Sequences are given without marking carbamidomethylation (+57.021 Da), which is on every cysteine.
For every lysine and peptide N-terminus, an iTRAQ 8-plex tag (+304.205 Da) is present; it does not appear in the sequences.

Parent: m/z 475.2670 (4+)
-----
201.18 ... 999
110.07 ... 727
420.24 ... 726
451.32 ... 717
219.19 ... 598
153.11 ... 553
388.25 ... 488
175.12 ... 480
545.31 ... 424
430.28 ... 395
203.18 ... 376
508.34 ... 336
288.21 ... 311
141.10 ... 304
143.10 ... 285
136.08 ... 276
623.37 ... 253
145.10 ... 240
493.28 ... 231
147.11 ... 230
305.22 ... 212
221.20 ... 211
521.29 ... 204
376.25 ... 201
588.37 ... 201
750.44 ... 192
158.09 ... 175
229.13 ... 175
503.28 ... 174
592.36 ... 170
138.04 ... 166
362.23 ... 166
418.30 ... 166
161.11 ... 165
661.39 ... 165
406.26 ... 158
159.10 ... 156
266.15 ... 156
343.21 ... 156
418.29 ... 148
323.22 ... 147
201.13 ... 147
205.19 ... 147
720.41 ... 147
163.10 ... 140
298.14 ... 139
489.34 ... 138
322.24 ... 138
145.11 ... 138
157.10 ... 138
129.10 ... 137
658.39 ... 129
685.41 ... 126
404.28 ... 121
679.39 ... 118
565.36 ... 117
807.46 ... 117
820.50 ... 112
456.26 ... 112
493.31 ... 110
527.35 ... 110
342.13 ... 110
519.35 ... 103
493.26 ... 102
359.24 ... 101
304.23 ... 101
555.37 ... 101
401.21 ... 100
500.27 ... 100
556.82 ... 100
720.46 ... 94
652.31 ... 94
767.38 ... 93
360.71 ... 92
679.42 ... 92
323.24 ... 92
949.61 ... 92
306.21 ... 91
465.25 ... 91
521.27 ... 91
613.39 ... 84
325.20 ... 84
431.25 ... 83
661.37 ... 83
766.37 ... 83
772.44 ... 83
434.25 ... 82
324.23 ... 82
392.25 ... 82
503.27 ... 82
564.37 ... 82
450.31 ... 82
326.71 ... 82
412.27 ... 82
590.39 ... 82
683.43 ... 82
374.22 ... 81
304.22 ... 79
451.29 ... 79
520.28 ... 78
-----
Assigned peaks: 451.32: y1 | 508.34: y2 | 623.37: y3 | 493.28: b2 | 305.22: whole tag | 750.44: b5 | 592.36: b3 | 661.39: b4-18 | 406.26: b1 | 720.41: y4 | 679.39: b4 | 807.46: y5 | 360.71: y4(2+) | 564.37: a3
Possible peptides:
- TSVSAIEVSPDGK (0.90)
Formula: C68[13C]14H140N20[15N]2O28
Monoisotopic mass: 1897.0618 Da
Error: -12.0 ppm
Intensity explained: 16%
Backbone bonds with an ion: 10 of 12
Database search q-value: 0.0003
From protein: peptidylprolyl isomerase (Ahy_A01g004005, A0A445EUW6)
Species: Arachis hypogaea
Precursor neutral mass: 1897.039 Da

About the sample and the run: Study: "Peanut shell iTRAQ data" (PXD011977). The sample derives from Arachis hypogaea. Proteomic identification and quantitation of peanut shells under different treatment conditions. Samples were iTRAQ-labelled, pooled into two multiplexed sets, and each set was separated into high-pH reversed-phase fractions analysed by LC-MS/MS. Sample details: run type: fraction series; material: shell; extract: high-pH reversed-phase peptide fraction; itraq channels: mixed treatment conditions. Enzyme used for proteolysis: trypsin. Spectra from TripleTOF 5600.